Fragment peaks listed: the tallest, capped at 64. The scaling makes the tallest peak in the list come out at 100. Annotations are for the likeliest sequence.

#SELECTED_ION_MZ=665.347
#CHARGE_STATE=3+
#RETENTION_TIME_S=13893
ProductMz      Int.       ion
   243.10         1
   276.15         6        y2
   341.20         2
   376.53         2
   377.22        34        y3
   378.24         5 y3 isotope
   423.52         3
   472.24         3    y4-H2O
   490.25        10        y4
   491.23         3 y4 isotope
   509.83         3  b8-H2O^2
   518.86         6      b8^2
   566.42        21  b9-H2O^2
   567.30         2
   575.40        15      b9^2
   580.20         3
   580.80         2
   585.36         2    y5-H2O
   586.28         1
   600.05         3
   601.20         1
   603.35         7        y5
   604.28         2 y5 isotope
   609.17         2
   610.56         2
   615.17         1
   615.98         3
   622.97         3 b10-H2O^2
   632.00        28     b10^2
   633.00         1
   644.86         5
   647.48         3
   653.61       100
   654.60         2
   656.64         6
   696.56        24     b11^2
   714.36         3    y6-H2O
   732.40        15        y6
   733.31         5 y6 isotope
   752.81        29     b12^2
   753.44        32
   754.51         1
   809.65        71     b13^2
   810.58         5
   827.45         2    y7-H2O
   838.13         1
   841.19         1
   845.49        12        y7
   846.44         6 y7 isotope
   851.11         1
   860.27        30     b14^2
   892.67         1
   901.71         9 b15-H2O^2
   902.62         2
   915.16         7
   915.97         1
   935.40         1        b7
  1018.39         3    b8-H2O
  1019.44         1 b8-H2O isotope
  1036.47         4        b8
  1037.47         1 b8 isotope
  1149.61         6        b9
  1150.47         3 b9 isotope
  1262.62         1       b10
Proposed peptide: [+229.1629]-GMGTDEDTLIEILTTR - 90%
Matched intensity: 65% | Bonds covered: 8 of 15 | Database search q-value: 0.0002 | Observed mass: 1993.019 Da | Stretches of unproven order: G1-D7, T15-R16

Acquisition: This one is from Rattus norvegicus. Experimental condition: strain: Han Wistar (RjHan:WI); time: 12 weeks on diet; diet: CDAA and CSAA animals mixed in one TMT plex. Enzyme used for proteolysis: trypsin. Acquisition: CID on Orbitrap Fusion Lumos. MS2 resolution: low (0.5 m/z tolerance).